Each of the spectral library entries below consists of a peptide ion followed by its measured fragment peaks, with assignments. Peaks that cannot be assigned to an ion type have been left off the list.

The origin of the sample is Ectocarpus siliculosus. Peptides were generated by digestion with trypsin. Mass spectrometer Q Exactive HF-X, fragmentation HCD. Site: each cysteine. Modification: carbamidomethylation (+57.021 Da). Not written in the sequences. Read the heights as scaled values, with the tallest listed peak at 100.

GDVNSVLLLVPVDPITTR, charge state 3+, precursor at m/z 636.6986
169.134 <28%> internal-VP-CO
173.055 <3%> b2+
175.119 <7%> y1+
185.164 <3%> internal-VL-CO
187.108 <3%> internal-SV
197.128 <12%> internal-VP
199.181 <7%> internal-LL-CO
213.160 <3%> internal-VL
227.176 <11%> internal-LL
272.123 <4%> b3+
283.139 <4%> internal-VNS-H2O
294.178 <4%> y5++
300.192 <3%> internal-SVL
301.151 <4%> internal-VNS
312.156 <20%> internal-PVD
326.243 <3%> internal-VLL
340.258 <4%> internal-LLL
377.212 <6%> y3+
413.275 <3%> internal-SVLL
414.233 <4%> internal-NSVL
439.328 <3%> internal-VLLL
449.753 <32%> y8++
490.301 <3%> y4+
554.255 <3%> b6-H2O+
570.331 <3%> y5-NH3+
572.263 <3%> b6+
587.351 <100%> y5+
667.339 <6%> b7-H2O+
668.328 <5%> b7-NH3+
685.346 <9%> b7+
702.378 <33%> y6+
780.425 <8%> b8-H2O+
781.413 <8%> b8-NH3+
798.436 <12%> b8+
801.448 <10%> y7+
893.497 <4%> b9-H2O+
894.492 <6%> b9-NH3+
898.498 <90%> y8+
911.508 <5%> b9+
997.560 <5%> y9+
Assignment confidence: confident, 99%

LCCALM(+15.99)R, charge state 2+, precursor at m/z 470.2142
86.097 <100%> imm L/I
112.087 <3%> imm R-NH3
133.043 <15%> imm C(cam)
175.119 <20%> y1+
246.127 <17%> a2+
274.122 <23%> b2+
322.154 <6%> y2+
371.243 <4%> y3-CH4SO+
381.674 <10%> y6-CH4SO++
405.158 <3%> y6-NH3++
413.673 <21%> y6++
435.240 <9%> y3+
442.278 <15%> y4-CH4SO+
506.276 <19%> y4+
602.308 <51%> y5-CH4SO+
666.308 <34%> y5+
762.340 <13%> y6-CH4SO+
826.338 <7%> y6+
Assignment confidence: confident, 99%

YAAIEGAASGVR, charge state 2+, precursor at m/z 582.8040
84.045 <4%> imm E-H2O
86.097 <44%> imm L/I
102.055 <8%> imm E
115.087 <4%> internal-AA-CO
136.076 <67%> imm Y
143.082 <4%> internal-AA
157.134 <34%> internal-AI-CO
158.092 <3%> y1-NH3+
175.119 <27%> y1+
185.129 <16%> internal-AI
207.113 <57%> a2+
215.139 <5%> internal-IE-CO
235.108 <100%> b2+
243.134 <6%> internal-IE
256.165 <5%> internal-AAI
300.156 <4%> internal-IEG
306.145 <78%> b3+
314.173 <4%> internal-AIE
331.207 <5%> y3+
391.235 <12%> a4+
418.242 <8%> y4+
419.233 <4%> b4+
489.278 <14%> y5+
560.317 <8%> y6+
573.800 <4%> precursor-H2O++
617.337 <70%> y7+
728.369 <6%> y8-H2O+
746.379 <88%> y8+
859.463 <32%> y9+
930.502 <35%> y10+
1001.541 <7%> y11+
Assignment confidence: confident, 99%

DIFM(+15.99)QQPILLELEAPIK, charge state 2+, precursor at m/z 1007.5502
147.113 <10%> y1+
201.123 <14%> a2+
229.119 <21%> b2+
357.251 <20%> y3+
376.188 <27%> b3+
404.160 <15%> internal-M(+15.99)QQ
423.170 <15%> internal-FM(+15.99)Q
428.286 <18%> y4+
523.224 <15%> b4+
551.230 <14%> internal-FM(+15.99)QQ
557.326 <7%> y5+
587.280 <8%> b5-CH4SO+
651.277 <11%> b5+
670.415 <10%> y6+
799.460 <11%> y7+
912.549 <11%> y8+
1025.637 <14%> y9+
1235.762 <100%> y11+
1346.805 <11%> y12-NH3+
1363.824 <16%> y12+
1491.881 <11%> y13+
1492.881 <12%> y13+ 13C
Assignment confidence: confident, 99%

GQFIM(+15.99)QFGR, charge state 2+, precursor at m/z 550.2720
84.045 <13%> imm Q-NH3
86.097 <100%> imm L/I
101.071 <15%> imm Q
120.081 <67%> imm F
158.093 <5%> a2+
169.061 <21%> b2-NH3+
175.119 <15%> y1+
186.088 <46%> b2+
232.140 <7%> y2+
333.155 <10%> b3+
379.207 <5%> y3+
507.268 <10%> y4+
590.306 <12%> y5-CH4SO+
654.303 <16%> y5+
703.393 <9%> y6-CH4SO+
767.387 <7%> y6+
850.453 <13%> y7-CH4SO+
914.454 <8%> y7+
Assignment confidence: confident, 99%